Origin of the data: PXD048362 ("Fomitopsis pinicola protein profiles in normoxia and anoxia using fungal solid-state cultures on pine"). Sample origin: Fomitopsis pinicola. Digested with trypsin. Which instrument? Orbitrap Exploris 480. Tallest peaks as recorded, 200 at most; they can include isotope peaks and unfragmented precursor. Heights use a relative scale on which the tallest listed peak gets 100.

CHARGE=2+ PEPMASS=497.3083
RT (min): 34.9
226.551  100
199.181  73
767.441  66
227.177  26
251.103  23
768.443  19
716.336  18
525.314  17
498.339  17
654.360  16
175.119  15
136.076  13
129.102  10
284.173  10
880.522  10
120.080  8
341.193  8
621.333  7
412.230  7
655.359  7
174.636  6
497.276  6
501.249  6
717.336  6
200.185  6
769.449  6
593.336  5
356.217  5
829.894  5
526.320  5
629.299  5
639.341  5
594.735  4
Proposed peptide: IILEIAGHK
How sure: very strong
Elemental formula: C46H80N12O12
Precursor error: +0.2 ppm
Explained intensity: 54%
Measured neutral mass: 992.602 Da
Order not fixed by the main ion series: H8-K9
Annotation:
ion	m/z
y1-H2O	129.102
a2	199.181
a2 isotope	200.185
b2	227.177
y2	284.173
y3	341.193
int. ILE	356.217
y4	412.230
y5	525.314
y5 isotope	526.320
y6	654.360
y6 isotope	655.359
y7	767.441
y7 isotope	768.443
y7 2nd isotope	769.449
y8	880.522